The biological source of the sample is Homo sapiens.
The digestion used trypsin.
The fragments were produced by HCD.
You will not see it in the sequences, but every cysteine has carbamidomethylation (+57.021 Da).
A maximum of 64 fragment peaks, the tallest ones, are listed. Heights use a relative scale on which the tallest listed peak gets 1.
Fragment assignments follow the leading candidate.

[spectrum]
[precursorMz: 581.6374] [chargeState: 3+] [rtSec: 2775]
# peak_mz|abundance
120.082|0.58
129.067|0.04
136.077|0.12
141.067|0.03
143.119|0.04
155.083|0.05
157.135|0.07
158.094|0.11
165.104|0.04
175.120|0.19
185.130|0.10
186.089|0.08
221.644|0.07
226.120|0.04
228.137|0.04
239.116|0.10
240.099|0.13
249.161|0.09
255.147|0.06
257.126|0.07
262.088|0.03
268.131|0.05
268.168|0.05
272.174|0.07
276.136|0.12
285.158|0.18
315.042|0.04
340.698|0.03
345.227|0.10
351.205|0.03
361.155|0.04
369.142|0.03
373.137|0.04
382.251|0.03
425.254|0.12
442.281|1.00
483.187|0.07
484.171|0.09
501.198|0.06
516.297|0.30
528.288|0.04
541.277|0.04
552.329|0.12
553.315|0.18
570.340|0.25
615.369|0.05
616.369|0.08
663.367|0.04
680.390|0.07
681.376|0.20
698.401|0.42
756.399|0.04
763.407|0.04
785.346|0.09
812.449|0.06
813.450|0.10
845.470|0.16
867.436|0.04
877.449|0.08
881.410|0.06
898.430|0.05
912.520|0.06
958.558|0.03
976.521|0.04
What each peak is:
mz,ion
120.082,imm F
155.083,int. PG
158.094,a2
175.120,y1
186.089,b2
221.644,y4++
226.120,int. QP
228.137,int. VQ
257.126,int. QQ
268.131,b3-NH3
268.168,int. PGL
276.136,int. FQ
285.158,b3
345.227,y3
373.137,int. QED
425.254,y4-NH3
442.281,y4
501.198,int. QQED
528.288,y9-H2O++
541.277,b5
553.315,y5-NH3
570.340,y5
681.376,y6-NH3
698.401,y6
785.346,b7
845.470,y7
881.410,b8-NH3
898.430,b8
958.558,y8
Top candidate: NAVQQEDLFQQPGLR
Match probability: 0.99
Molecular formula: C75H119N23O25; Monoisotopic mass: 1741.8747 Da; Precursor error: +9.0 ppm; Share of listed intensity explained: 65%